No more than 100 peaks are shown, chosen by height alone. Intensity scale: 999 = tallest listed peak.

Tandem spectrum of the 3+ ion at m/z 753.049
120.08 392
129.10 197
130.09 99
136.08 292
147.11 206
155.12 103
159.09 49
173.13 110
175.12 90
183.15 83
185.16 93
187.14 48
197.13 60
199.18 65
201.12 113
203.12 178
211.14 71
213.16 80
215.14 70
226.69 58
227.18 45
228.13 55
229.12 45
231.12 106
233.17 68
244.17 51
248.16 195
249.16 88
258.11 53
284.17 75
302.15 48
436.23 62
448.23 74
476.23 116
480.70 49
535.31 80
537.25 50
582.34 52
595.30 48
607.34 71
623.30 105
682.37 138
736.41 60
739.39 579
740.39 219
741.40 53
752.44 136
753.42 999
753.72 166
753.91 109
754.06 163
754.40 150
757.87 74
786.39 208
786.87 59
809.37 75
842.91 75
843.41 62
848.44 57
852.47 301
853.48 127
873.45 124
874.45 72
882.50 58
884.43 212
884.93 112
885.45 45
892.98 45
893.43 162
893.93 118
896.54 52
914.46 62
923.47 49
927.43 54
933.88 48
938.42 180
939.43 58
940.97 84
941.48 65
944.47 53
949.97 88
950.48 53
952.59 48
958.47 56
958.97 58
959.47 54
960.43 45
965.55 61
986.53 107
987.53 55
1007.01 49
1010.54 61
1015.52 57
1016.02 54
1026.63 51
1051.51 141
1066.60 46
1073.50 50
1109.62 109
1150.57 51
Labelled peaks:
mz,ion
175.12,y1 +R
436.23,y3 +NF
682.37,y5 +FV
739.39,y6 +G
852.47,y7 +L
965.55,y8 +L
1066.60,y9 +T
231.12,b2 +VM
302.15,b3 +A
927.43,b8
203.12,a2
120.08,imm F
136.08,imm Y
740.39,y6 isotope
741.40,y6 2nd isotope
853.48,y7 isotope
Peptide matches: {"VMATFTEFYTTLLGFVNFR": "99%"}
Modifications: none
Molecular formula: C108H157N23O28S
Cleavages seen: 10 of 18
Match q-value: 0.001
From protein: Pescadillo homolog (PES1, O00541)
Protein positions: 219-237
Species: Homo sapiens
Precursor neutral mass: 2256.125 Da
Order taken from the database: V1-M2, T4-F8, Y9-T10, F15-V16, N17-F18

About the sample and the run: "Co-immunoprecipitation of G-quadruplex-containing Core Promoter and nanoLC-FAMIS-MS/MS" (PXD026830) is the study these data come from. Organism of origin: Homo sapiens. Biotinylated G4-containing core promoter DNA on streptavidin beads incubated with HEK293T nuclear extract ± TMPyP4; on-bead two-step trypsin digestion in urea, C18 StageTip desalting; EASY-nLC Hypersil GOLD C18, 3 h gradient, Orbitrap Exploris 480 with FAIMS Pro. Experimental condition: strain: HEK293T; material: nuclear extract; extract: pull-down with biotinylated G4-containing core promoter DNA; treatment: TMPyP4; dose: 20 µM. Peptides were produced with trypsin as the protease. Acquisition: HCD on Orbitrap Exploris 480.